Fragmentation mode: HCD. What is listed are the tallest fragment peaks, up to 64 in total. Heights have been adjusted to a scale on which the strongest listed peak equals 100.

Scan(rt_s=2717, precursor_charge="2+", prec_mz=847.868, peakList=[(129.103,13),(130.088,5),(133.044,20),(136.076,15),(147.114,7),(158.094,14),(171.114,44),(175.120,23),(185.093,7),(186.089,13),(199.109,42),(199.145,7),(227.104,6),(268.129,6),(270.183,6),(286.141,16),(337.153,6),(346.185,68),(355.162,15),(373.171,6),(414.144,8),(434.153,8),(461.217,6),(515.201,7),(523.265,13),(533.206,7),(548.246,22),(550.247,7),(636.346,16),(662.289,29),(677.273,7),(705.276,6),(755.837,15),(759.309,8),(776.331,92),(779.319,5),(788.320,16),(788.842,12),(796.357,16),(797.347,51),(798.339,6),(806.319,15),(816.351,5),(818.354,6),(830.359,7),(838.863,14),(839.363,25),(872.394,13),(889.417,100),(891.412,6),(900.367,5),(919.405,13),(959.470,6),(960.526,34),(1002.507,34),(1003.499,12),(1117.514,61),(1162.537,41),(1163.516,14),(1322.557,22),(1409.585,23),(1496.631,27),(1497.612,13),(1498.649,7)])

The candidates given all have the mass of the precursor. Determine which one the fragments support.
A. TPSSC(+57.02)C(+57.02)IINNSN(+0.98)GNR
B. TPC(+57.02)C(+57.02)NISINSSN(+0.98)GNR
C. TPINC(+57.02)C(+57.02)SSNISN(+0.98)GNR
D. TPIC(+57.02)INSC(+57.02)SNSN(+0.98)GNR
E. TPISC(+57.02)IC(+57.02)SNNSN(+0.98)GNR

(A)
b and y ions matched to peaks: 19 for A, 7 for B, 7 for C, 8 for D and 10 for E.

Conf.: firm, 98%
Peaks accounted for:
y1: 175.120
y3: 346.185
y4: 461.217
y5: 548.246
y6: 662.289
y7: 776.331
y8: 889.417
y9: 1002.507
y10: 1162.537
y11: 1322.557
y12: 1409.585
y13: 1496.631
y14++: 797.347
b2: 199.109
b3: 286.141
b4: 373.171
b5: 533.206
b7: 806.319
b8: 919.405
y1-NH3: 158.094
y7-NH3: 759.309
y8-NH3: 872.394
b3-H2O: 268.129
b4-H2O: 355.162
b5-H2O: 515.201
a2: 171.114
a8: 891.412
precursor-H2O++: 838.863
precursor-NH3++: 839.363
int PS: 185.093
int C(+57.02)C(+57.02)I: 434.153
int PSSC(+57.02)C(+57.02)I: 705.276
immonium C(cam): 133.044